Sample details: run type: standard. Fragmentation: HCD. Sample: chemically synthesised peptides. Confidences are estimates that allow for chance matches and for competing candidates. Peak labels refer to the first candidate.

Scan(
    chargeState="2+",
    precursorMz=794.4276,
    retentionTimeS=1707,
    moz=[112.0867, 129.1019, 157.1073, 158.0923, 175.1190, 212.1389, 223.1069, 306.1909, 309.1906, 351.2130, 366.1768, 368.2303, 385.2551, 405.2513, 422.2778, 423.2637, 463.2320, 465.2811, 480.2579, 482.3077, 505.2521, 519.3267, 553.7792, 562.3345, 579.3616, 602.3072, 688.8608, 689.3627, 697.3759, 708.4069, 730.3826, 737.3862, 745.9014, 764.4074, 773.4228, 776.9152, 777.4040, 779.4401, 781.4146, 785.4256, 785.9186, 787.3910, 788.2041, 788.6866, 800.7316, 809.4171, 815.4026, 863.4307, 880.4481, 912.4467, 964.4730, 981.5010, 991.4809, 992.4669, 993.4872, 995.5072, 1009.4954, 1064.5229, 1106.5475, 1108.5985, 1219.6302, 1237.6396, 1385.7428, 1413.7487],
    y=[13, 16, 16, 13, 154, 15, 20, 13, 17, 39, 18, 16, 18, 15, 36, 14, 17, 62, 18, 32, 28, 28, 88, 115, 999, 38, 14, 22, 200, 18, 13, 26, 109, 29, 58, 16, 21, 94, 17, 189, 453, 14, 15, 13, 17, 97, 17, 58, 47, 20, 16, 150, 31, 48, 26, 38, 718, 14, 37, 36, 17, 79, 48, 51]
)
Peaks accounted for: y5 = 579.3616; b9 = 1009.4954; parent-NH3++ = 785.9186; y12++ = 697.3759; parent-H2O++ = 785.4256; y1 = 175.1190; a9 = 981.5010; y5-NH3 = 562.3345; y13++ = 745.9014; b7 = 809.4171; y7 = 779.4401; b10++ = 553.7792; y11 = 1237.6396; y4-NH3 = 465.2811; b8-NH3 = 863.4307; b13 = 1413.7487; b9-NH3 = 992.4669; a13 = 1385.7428; b8 = 880.4481; b3 = 351.2130; y9 = 995.5072; b11++ = 602.3072; b10 = 1106.5475; y10 = 1108.5985; y4 = 482.3077; b9-H2O = 991.4809; b9++ = 505.2521; y13-NH3++ = 737.3862; y12-NH3++ M+1 = 689.3627; y3 = 385.2551; b4 = 480.2579; y6 = 708.4069; b4-NH3 = 463.2320; y11-H2O = 1219.6302; y3-NH3 = 368.2303; y1-H2O = 157.1073; int PPPL = 405.2513; y12-NH3++ = 688.8608; y1-NH3 = 158.0923; Imm-R-NH3 = 112.0867
Assignment: PPRELSEAEPPPLR
Chance of being right: 99%
Mods: none
Chemical formula: C70H114N20O22
Backbone bonds with an ion: 11 of 13
Measured neutral mass: 1586.841 Da